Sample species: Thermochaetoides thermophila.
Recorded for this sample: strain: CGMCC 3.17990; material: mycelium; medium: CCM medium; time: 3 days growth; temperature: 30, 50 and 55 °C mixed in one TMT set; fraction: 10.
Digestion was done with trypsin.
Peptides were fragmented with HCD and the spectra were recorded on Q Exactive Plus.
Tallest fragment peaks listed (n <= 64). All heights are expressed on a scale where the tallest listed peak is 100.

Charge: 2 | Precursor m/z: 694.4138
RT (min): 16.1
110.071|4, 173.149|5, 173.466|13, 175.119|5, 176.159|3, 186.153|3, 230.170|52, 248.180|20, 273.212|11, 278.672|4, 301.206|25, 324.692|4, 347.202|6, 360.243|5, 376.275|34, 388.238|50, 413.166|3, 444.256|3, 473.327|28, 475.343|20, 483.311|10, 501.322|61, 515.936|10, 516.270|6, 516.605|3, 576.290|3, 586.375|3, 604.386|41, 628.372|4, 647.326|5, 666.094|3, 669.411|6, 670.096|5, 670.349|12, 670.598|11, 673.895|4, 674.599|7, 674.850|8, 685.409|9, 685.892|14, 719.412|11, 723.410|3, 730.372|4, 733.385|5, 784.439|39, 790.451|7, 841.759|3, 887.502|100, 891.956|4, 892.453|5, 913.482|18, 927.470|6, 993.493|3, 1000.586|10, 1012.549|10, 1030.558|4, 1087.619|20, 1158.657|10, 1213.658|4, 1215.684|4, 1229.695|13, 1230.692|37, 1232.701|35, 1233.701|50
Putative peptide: [+229.1629]-ASLPADEVK[+229.1629]
P(correct): 99%
Modified residues: a TMT 6/10/11-plex tag on the N-terminus and a TMT 6/10/11-plex tag on K9; Chemical formula: C56[13C]8H108N12[15N]2O19; From protein: CRAL-TRIO domain-containing protein (CTHT_0016350, G0S286); Species: Chaetomium thermophilum
Explained peaks: intact tag = 230.170; a1 = 273.212; b1 = 301.206; a2 = 360.243; y1 = 376.275; b2 = 388.238; int PADE = 413.166; y6^2 = 444.256; a3 = 473.327; y2 = 475.343; b3-18 = 483.311; b3 = 501.322; y3-18 = 586.375; y3 = 604.386; b5 = 669.411; precursor-18^2 = 685.409; precursor-17^2 = 685.892; y4 = 719.412; b6 = 784.439; y5 = 790.451; y6 = 887.502; b7 = 913.482; y7 = 1000.586; b8 = 1012.549; y8 = 1087.619